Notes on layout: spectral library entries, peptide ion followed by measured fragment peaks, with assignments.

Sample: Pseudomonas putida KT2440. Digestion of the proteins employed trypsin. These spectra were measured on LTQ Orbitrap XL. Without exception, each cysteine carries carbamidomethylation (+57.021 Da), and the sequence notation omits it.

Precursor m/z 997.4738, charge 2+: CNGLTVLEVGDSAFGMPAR
219.149: 9.6
275.081: 11.0 <b2>
332.102: 61.9 <b3>
343.209: 39.3 <y3>
417.191: 9.8 <a4>
445.185: 10.5 <b4>
524.303: 4.3
531.269: 9.8 <y5>
741.367: 4.6 <b7-NH3>
836.411: 31.2 <y8>
1008.456: 87.8 <y10>
1107.520: 52.3 <y11>
1236.563: 69.0 <y12>
1309.666: 9.2
1310.665: 24.0
1349.646: 100.0 <y13>
1448.711: 29.6 <y14>
1549.764: 52.4 <y15>
Match probability: 99%